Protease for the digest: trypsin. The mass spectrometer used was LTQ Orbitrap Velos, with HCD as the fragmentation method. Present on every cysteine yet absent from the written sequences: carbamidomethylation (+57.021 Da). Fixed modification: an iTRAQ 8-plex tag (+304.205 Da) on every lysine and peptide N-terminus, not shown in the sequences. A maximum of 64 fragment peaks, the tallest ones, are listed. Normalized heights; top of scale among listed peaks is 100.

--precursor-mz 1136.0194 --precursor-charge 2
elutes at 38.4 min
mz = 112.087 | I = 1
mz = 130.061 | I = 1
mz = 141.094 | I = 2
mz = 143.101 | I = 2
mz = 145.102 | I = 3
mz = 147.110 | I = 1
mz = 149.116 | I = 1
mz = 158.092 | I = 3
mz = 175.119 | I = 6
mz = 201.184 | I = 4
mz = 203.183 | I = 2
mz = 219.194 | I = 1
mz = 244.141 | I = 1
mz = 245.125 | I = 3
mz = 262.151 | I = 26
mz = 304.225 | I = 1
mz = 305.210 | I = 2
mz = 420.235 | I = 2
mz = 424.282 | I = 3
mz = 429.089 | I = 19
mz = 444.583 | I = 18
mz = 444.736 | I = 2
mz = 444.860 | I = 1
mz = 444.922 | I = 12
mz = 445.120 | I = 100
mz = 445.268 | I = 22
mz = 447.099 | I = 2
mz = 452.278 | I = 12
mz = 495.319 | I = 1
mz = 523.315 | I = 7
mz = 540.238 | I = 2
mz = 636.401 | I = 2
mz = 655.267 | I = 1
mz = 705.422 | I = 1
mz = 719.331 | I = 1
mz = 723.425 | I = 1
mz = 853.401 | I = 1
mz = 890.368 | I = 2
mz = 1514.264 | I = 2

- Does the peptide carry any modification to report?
  Yes. Modification entry: oxidation on M6 and oxidation on M8.

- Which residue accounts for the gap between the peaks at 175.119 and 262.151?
  Gap of 87.032 observed, consistent with residue mass 87.032 for serine (S).

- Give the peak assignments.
  y1 at 175.119, y2 at 262.151, y4 at 540.238, y5 at 655.267, b1 at 452.278, b2 at 523.315, b3 at 636.401, b4 at 723.425, y1-NH3 at 158.092, y2-H2O at 244.141, y2-NH3 at 245.125, b4-H2O at 705.422, a1 at 424.282, a2 at 495.319, Imm-R-NH3 at 112.087, whole tag at 305.210

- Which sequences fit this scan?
  FALSAM[Oxidation]DM[Oxidation]EQRDYDSR
Confidence: 99%
Other candidates: -

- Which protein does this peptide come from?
  Glutaminase kidney isoform, mitochondrial (Gls, P13264, Rattus norvegicus), residues 577 to 592.

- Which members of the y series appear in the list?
  y1, y2, y4 and y5.

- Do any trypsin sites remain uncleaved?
  The peptide has 1, after R11.

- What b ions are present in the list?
  b1, b2, b3 and b4.